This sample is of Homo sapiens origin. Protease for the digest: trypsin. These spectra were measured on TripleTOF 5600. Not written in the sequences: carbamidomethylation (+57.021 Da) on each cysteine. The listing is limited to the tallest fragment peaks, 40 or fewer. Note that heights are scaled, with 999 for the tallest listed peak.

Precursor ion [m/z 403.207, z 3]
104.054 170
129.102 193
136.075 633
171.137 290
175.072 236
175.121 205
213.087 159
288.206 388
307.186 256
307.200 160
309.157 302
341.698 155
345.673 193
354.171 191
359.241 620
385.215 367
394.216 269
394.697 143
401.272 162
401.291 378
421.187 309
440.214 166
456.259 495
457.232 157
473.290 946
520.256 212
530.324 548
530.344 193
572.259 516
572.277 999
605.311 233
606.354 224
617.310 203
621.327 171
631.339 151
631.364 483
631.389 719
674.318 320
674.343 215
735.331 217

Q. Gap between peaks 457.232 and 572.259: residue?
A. The spacing of 115.027 matches aspartate (D), whose residue mass is 115.027.

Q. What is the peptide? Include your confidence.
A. KVDNDYNALR
Chance of being right: 99%

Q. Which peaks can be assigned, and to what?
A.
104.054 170 none
129.102 193 none
136.075 633 Imm-Y
171.137 290 none
175.072 236 none
175.121 205 y(1)
213.087 159 none
288.206 388 y(2)
307.186 256 none
307.200 160 none
309.157 302 none
341.698 155 none
345.673 193 none
354.171 191 none
359.241 620 y(3)
385.215 367 none
394.216 269 none
394.697 143 none
401.272 162 none
401.291 378 none
421.187 309 none
440.214 166 b(4)-NH3
456.259 495 y(4)-NH3
457.232 157 b(4)
473.290 946 y(4)
520.256 212 none
530.324 548 none
530.344 193 none
572.259 516 b(5)
572.277 999 none
605.311 233 none
606.354 224 none
617.310 203 none
621.327 171 none
631.339 151 none
631.364 483 none
631.389 719 none
674.318 320 none
674.343 215 none
735.331 217 b(6)

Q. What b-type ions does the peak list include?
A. b4, b5 and b6.

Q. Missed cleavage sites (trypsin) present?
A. Missed cleavage count: 1; located after K1.